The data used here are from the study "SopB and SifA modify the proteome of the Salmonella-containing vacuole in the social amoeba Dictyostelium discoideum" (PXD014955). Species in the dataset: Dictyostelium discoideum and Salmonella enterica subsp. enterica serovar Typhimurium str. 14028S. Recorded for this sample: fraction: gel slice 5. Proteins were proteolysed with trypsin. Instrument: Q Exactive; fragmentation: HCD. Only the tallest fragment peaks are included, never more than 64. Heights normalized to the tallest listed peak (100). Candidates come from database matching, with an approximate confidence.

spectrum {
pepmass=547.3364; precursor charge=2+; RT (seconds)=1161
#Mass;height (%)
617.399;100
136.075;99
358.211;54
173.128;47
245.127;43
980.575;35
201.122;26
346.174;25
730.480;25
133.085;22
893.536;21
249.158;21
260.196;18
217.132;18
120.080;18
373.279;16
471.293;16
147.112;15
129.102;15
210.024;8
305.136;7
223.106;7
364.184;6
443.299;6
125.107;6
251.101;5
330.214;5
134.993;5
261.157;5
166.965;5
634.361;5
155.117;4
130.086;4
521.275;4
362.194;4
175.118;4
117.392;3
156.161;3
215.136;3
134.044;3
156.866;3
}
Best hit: LSYLPFIIK
Probability: 99%
PTMs: none
Calculated monoisotopic mass: 1092.6583 Da
Precursor mass error: -0.1 ppm
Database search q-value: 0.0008
Source protein: Dihydrolipoamide acetyltransferase component of pyruvate dehydrogenase complex (bkdC, Q54TR7)
Location: 340-348
Protein's organism: Dictyostelium discoideum
Measured neutral mass: 1092.658 Da
Fragment ions:
147.112  y1 +K
260.196  y2 +I
373.279  y3 +I
617.399  y5 +PF
730.480  y6 +L
893.536  y7 +Y
980.575  y8 +S
201.122  b2 +LS
364.184  b3 +Y
129.102  y1-H2O
130.086  y1-NH3
346.174  b3-H2O
173.128  a2
217.132  int. PF-CO
223.106  int. SY-CO
245.127  int. PF
251.101  int. SY
261.157  int. FI
358.211  int. LPF
471.293  int. LPFI
521.275  int. YLPF
120.080  imm F
136.075  imm Y